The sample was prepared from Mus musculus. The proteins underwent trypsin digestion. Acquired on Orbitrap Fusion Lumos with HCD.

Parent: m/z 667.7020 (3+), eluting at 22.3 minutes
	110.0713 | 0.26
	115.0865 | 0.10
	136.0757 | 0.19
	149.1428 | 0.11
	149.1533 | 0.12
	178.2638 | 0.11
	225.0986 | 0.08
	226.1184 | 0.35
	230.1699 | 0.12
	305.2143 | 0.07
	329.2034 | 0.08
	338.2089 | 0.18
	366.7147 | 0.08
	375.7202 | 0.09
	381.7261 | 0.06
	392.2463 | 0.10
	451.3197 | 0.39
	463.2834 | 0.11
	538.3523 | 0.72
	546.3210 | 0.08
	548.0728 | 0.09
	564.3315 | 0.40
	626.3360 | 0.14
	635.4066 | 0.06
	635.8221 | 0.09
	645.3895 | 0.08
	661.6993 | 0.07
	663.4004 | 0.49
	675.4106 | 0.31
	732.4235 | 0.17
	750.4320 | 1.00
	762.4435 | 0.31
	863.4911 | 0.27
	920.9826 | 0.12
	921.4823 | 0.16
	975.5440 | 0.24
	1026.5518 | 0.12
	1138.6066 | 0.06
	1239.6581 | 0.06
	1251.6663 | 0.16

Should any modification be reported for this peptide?
Reportable modification: yes; a TMTpro tag on the N-terminus and a TMTpro tag on K13.

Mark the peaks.
451.32 [y1]; 538.35 [y2]; 675.41 [y3]; 338.21 [y3 2+]; 762.44 [y4]; 381.73 [y4 2+]; 863.49 [y5]; 1026.55 [y6]; 1251.67 [y8]; 626.34 [y8 2+]; 392.25 [b1]; 463.28 [b2]; 564.33 [b3]; 663.40 [b4]; 750.43 [b5]; 975.54 [b7]; 1138.61 [b8]; 1239.66 [b9]; 329.20 [y3-H2O 2+]; 546.32 [b3-H2O]; 645.39 [b4-H2O]; 732.42 [b5-H2O]; 635.41 [a4]; 661.70 [parent-H2O 3+]; 225.10 [internal SH]; 226.12 [internal PQ]; 110.07 [Imm-H]; 136.08 [Imm-Y]; 305.21 [cleaved tag]

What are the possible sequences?
* (tmtpro)-SATVSPQYTSHSK(tmtpro)	0.99

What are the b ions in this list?
b1, b2, b3, b4, b5, b7, b8 and b9.

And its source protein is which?
Sorbin and SH3 domain containing 1 (Sorbs1, A0A5F8MPJ2), residues 853 to 865.

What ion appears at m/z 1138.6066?
m/z 1138.6066 is b8: the first 8 residues (SATVSPQY), charge 1+.

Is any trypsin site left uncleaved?
No.